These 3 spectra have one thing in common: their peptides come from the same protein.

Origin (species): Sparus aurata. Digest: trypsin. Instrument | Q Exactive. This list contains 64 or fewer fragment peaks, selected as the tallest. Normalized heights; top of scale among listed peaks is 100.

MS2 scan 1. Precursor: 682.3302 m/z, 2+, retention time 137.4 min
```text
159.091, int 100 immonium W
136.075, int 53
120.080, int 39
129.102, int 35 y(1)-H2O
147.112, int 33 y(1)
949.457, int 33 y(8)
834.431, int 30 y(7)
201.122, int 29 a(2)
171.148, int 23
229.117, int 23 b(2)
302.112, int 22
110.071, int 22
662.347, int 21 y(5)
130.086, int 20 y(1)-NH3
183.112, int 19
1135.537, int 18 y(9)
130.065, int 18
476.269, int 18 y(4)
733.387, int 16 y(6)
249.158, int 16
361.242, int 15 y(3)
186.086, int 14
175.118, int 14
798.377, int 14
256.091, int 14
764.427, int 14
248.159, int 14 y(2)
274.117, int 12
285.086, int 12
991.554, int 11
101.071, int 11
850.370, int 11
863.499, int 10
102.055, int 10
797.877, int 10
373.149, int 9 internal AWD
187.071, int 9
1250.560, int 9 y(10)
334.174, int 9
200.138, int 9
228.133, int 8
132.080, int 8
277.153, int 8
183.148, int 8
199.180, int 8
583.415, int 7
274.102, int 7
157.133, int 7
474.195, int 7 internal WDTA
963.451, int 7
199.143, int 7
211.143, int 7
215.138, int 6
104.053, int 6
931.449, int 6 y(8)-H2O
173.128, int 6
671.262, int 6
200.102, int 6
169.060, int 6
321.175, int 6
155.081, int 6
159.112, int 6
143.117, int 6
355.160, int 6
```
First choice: LDWDTAWDLTK
Chance of being right: 99%

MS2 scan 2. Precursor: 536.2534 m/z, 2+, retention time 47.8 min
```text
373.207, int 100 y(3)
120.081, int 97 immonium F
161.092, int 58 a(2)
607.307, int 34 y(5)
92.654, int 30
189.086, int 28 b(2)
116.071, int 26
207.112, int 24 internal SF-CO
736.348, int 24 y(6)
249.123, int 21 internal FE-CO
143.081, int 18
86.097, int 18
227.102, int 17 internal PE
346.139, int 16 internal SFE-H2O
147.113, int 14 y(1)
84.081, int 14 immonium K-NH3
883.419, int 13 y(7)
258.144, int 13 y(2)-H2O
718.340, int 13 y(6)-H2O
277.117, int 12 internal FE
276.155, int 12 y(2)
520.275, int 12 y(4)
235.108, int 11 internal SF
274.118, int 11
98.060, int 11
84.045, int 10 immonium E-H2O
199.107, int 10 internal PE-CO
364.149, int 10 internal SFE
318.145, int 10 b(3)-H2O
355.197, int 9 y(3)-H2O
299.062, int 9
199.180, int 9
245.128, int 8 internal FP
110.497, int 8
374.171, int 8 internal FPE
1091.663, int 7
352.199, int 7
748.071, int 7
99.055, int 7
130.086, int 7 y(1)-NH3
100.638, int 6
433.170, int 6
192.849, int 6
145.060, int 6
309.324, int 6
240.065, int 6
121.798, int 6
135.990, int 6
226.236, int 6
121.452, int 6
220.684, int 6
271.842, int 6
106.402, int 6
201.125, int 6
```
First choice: TSFESFPEK
Chance of being right: 99%

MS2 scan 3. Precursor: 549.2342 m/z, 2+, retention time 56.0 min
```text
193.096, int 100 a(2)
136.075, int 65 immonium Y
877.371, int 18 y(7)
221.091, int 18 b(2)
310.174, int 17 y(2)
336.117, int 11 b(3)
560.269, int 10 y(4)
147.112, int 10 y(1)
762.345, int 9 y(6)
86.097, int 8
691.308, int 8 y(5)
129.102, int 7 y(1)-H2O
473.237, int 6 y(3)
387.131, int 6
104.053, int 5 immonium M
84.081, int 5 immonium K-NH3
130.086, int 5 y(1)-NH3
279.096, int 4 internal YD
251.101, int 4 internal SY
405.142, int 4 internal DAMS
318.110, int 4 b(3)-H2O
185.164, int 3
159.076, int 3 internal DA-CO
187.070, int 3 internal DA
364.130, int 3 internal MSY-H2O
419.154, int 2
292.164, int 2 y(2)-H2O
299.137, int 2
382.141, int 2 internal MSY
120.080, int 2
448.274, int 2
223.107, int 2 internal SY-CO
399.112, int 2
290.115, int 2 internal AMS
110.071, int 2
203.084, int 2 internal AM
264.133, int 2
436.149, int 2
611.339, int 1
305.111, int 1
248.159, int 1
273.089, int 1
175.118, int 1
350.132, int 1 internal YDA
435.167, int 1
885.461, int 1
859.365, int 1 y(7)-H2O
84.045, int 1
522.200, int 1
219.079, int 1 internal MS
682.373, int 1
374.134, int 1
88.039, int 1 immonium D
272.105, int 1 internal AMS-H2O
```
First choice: GYDAMSYYK
Chance of being right: 99%

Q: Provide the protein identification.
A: Alpha-1,4 glucan phosphorylase (PYGL, A0A671WE08).

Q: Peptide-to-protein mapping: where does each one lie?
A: TSFESFPEK (323-331), LDWDTAWDLTK (358-368), GYDAMSYYK (724-732).

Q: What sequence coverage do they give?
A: The sequence coverage is 29 of 944 residues, equal to 3%.